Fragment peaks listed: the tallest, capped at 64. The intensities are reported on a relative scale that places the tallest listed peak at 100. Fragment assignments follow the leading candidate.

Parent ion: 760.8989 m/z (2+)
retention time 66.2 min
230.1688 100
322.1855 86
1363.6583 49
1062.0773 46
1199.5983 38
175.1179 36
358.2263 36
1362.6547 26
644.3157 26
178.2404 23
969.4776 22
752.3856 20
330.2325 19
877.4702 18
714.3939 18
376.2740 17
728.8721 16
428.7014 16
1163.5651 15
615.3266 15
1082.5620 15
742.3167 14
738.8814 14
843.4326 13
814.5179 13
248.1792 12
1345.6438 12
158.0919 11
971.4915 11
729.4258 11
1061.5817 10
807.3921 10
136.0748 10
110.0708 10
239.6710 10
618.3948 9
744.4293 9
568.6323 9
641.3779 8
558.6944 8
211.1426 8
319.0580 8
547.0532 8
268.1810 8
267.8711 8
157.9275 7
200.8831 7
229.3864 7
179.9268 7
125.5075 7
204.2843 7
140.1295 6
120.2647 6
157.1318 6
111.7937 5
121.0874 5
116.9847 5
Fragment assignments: 175.1179: y1 +R, 322.1855: y2 +F, 807.3921: y6, 1163.5651: y9 +QEV, 358.2263: b1 +[TMT6plex]-Q, 615.3266: b3 +QE, 714.3939: b4 +V, 843.4326: b5 +E, 971.4915: b6 +Q, 1199.5983: b8 +LD, 158.0919: y1-NH3, 330.2325: a1, 752.3856: precursor-NH3++, 230.1688: tag ion
Ranking: {"[TMT6plex]-QQEVEQLDFR": "99%"}
Mods: a TMT 6/10/11-plex tag on the N-terminus | Elemental formula: C63[13C]4H106N17[15N]O22 | Precursor error: -0.1 ppm | Matched intensity: 44% | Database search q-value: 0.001 | Protein match: Myosin light chain kinase, smooth muscle (MYLK, A0ABI7XV90) | Protein positions: 921-930 | Taxon: Felis catus | Order not fixed by the main ion series: Q2-E3, L7-D8

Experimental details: Sample species: Felis catus. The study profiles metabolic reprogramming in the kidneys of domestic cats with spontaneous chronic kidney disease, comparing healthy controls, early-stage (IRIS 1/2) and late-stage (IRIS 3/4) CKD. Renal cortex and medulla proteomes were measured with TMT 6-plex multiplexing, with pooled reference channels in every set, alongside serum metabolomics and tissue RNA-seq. Conditions of this sample: material: kidney cortex. Enzymatic digestion was performed using trypsin. Data were collected on Orbitrap Fusion Lumos.